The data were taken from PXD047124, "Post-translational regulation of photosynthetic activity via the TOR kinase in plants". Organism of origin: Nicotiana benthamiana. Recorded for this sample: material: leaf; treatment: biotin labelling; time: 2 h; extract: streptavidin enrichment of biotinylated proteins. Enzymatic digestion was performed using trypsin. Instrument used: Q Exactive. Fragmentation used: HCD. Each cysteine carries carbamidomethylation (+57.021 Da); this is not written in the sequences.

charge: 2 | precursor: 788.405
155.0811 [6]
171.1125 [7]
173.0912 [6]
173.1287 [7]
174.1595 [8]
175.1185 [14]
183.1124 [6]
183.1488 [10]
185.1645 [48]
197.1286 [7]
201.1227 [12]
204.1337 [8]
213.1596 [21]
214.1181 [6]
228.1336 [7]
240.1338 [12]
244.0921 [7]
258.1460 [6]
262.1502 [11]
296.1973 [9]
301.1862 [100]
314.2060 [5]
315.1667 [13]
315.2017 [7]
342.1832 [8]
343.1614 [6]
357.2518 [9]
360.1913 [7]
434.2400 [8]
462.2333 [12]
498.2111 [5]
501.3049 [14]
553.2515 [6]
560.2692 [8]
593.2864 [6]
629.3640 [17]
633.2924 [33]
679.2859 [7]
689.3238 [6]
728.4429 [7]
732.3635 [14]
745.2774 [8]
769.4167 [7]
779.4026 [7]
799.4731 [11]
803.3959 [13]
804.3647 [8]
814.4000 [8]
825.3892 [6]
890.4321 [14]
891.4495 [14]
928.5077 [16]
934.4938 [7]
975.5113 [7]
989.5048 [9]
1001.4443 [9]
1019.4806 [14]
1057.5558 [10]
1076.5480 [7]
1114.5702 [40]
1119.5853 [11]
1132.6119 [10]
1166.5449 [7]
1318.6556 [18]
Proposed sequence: GSLGFGEEAVQSLPGK [99%]
PTMs: none
Molecular formula: C69H110N18O24
Intensity explained: 38%
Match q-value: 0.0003
Precursor neutral mass: 1574.795 Da
Stretches of unproven order: G1-L3, S12-L13, G15-K16
Annotation:
204.13  y2
301.19  y3
501.30  y5
629.36  y6
728.44  y7
799.47  y8
928.51  y9
1057.56  y10
1114.57  y11
1318.66  y13
258.15  b3
315.17  b4
462.23  b5
240.13  b3-H2O
434.24  a5
779.40  p-H2O++